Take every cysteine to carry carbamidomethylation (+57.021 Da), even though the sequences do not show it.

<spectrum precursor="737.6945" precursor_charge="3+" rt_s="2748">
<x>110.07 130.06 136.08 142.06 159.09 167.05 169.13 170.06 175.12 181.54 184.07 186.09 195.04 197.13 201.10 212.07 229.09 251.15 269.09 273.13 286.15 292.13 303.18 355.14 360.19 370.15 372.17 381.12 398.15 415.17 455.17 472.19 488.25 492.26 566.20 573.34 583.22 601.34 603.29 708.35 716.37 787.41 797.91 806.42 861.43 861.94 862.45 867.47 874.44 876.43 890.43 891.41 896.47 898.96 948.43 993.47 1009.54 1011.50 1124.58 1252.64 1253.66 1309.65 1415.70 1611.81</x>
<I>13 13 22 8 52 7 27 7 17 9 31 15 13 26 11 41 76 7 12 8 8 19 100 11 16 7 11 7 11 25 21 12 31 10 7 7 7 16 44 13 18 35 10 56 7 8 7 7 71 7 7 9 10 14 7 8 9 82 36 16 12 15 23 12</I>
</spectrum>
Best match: NNWGQPVYQLHSAIGQDQR, probability 99%
Modifications: none | Molecular formula: C96H143N31O30 | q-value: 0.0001 | Protein: APOBEC1 complementation factor (A1cf, Q5YD48) | Residues: 458-476
Annotation: y2 (303.18); y9 (1011.50); b2 (229.09); y8 (874.44); y14++ (806.42); W immonium (159.09); y5 (603.29); b2-NH3 (212.07); y10 (1124.58); y7 (787.41); QPVY internal (488.25); PV-CO internal (169.13); PV internal (197.13); b3 (415.17); y12 (1415.70); Y immonium (136.08); b4-NH3 (455.17); YQ internal (292.13); y6 (716.37); y1 (175.12); y11 (1252.64); PVYQL internal (601.34); PVY internal (360.19); GQ internal (186.09); y16++ (898.96); H immonium (110.07); y12++ (708.35); b4 (472.19); y14 (1611.81); b3-NH3 (398.15); WGQ internal (372.17); a2 (201.10); y15-NH3++ (861.94); y2-NH3 (286.15); b5-NH3 (583.22); y15-H2O++ (861.43); LH internal (251.15)

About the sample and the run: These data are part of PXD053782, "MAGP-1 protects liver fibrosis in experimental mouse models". The sample was obtained from Mus musculus. The study asks how loss of the microfibril protein MFAP-2 affects the extracellular matrix in fibrotic mouse liver. Livers from Mfap2 knockout mice and wild-type littermates, both given carbon tetrachloride (CCl4) for 8 weeks, were decellularized, and the insoluble matrisome of the scaffolds was compared by label-free proteomics. Liver decellularized with NaCl then SDS and acetone wash; reduced, alkylated, PNGase F deglycosylated, digested with Lys-C and trypsin, C18 desalted; nanoLC on C18 column, Orbitrap Eclipse with FAIMS, label-free DDA with HCD. Experimental condition: material: liver extracellular matrix scaffold; genotype: wild type (Mfap2+/+ littermate); treatment: carbon tetrachloride (CCl4) injection; time: 8 weeks of CCl4; extract: decellularized insoluble matrix, in-solution digest. The proteins underwent trypsin digestion. The fragmentation method was HCD.